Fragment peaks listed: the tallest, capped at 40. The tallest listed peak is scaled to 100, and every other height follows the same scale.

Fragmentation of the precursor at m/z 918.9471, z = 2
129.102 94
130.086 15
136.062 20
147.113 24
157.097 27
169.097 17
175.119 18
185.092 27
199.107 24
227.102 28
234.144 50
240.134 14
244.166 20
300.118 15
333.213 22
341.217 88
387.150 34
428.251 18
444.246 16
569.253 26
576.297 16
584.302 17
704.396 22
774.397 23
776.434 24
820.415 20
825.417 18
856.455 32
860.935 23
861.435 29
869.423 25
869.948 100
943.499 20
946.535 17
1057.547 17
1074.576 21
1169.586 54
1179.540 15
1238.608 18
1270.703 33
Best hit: VGNES[Phospho]PVQELKQDVSK - strong
Chemical formula: C74H126N21O31P
Theoretical neutral mass: 1835.8666 Da
Organism: Macaca mulatta
Measured neutral mass: 1835.880 Da
Interpreted peaks: 129.102 is a2+; 130.086 is y1-NH3+; 147.113 is y1+; 157.097 is b2+; 234.144 is y2+; 333.213 is y3+; 576.297 is y5+; 704.396 is y6+; 820.415 is y15-H3PO4++; 869.948 is precursor-H3PO4++; 1057.547 is y9-NH3+; 1074.576 is y9+; 1270.703 is y11+

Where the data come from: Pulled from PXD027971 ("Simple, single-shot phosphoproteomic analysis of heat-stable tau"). Species in the dataset: Macaca mulatta and Rattus norvegicus. Conditions of this sample: material: dorsolateral prefrontal cortex; time: 25.3 years of age; age group: aged; extract: heat-stable fraction, TiO2 phosphopeptide enrichment. For digestion, trypsin was used. Instrument of acquisition: Q Exactive.